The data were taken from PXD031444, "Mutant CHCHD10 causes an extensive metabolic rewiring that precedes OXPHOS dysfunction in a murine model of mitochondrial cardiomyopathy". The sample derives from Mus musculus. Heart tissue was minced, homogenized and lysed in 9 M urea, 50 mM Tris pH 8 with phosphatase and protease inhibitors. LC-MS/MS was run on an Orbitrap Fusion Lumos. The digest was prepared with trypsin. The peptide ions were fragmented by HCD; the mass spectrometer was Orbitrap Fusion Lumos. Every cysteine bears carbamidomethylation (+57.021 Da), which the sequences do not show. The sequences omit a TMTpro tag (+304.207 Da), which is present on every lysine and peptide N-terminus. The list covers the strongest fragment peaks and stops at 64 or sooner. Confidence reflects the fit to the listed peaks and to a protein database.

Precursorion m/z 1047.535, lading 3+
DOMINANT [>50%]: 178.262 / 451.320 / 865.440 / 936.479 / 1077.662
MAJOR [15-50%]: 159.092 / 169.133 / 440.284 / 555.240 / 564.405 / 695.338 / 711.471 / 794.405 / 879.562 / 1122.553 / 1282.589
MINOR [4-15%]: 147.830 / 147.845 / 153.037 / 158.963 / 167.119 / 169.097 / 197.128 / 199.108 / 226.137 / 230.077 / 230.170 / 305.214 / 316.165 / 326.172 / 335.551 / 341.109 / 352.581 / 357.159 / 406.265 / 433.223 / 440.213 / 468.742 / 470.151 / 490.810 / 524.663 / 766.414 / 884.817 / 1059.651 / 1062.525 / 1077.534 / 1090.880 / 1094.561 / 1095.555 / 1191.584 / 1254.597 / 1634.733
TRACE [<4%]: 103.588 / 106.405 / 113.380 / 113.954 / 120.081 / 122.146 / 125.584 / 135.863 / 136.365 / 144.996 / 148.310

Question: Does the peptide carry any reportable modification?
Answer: No modifications to list.

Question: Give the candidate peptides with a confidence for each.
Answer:
1. TCEVAAWCPVENDAGVPTPAFLK (confidence 90%)

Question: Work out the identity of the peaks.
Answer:
451.32,y1+ +K
564.41,y2+ +L
711.47,y3+ +F
879.56,y5+ +PA
440.28,y5++
490.81,y6++ +T
1077.66,y7+ +P
406.27,b1+ +T
695.34,b3+ +CE
794.41,b4+ +V
865.44,b5+ +A
936.48,b6+ +A
1122.55,b7+ +W
1282.59,b8+ +C
1059.65,y7-H2O+
1094.56,y17-NH3++
766.41,a4+
1254.60,a8+
169.10,int. PA
169.13,int. PV-CO
197.13,int. PV
199.11,int. PT
230.08,int. ND
316.17,int. PAF
326.17,int. PVE
357.16,int. CPV
440.21,int. PVEN
555.24,int. PVEND
120.08,imm(F)
159.09,imm(W)
305.21,intact tag